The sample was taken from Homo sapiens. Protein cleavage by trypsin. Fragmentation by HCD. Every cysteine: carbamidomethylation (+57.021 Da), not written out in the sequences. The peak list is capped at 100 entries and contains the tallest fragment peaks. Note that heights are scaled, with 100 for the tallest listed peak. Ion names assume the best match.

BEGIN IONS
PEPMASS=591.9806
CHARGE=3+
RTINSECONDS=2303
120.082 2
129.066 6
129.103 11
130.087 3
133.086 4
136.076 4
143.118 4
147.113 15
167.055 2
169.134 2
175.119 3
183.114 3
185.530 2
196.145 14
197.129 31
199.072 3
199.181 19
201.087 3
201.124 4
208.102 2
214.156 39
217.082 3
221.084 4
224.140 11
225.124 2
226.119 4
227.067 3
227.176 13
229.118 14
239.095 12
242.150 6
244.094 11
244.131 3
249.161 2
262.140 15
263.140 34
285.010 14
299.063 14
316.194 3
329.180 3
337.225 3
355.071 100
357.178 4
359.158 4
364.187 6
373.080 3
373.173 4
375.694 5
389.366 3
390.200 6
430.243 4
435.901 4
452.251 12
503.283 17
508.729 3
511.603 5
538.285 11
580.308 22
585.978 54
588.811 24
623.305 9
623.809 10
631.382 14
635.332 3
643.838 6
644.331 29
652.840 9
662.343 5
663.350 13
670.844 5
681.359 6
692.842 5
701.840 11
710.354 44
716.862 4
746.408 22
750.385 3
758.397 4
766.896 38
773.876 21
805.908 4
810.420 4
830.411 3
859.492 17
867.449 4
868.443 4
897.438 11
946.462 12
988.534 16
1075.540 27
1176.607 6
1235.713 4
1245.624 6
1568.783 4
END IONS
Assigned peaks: 147.11 [y1+ +K], 262.14 [y2+ +D], 390.20 [y3+ +Q], 503.28 [y4+ +L], 631.38 [y5+ +K], 316.19 [y5++], 746.41 [y6+ +N(deam)], 859.49 [y7+ +I], 430.24 [y7++], 988.53 [y8+ +E], 538.29 [y9++ +S], 1176.61 [y10+ +T], 588.81 [y10++], 652.84 [y11++ +Q], 710.35 [y12++ +D], 766.90 [y13++ +L], 511.60 [y13+++], 242.15 [b2+ +QI], 129.10 [y1-H2O+], 130.09 [y1-NH3+], 244.13 [y2-H2O+], 373.17 [y3-NH3+], 643.84 [y11-H2O++], 644.33 [y11-NH3++], 701.84 [y12-NH3++], 224.14 [b2-H2O+], 225.12 [b2-NH3+], 337.23 [b3-H2O+], 452.25 [b4-H2O+], 580.31 [b5-H2O+], 681.36 [b6-H2O+], 897.44 [b8-H2O+], 805.91 [b14-NH3++], 214.16 [a2+], 585.98 [prec-H2O+++], 199.07 [internal SE-H2O], 199.18 [internal IL-CO], 201.12 [internal LD-CO], 217.08 [internal SE], 227.18 [internal IL], 229.12 [internal LD], 244.09 [internal DQ], 357.18 [internal LDQ]
Possible sequences:
1. QILDQTSEIN(deam)KLQDK (prob. 0.99)
Mods: deamidation on N10 | Monoisotopic mass: 1772.9156 Da | From protein: Angiopoietin-2 (ANGPT2, O15123) | Taxon: Homo sapiens | Residues whose order the peaks leave open: Q1-I2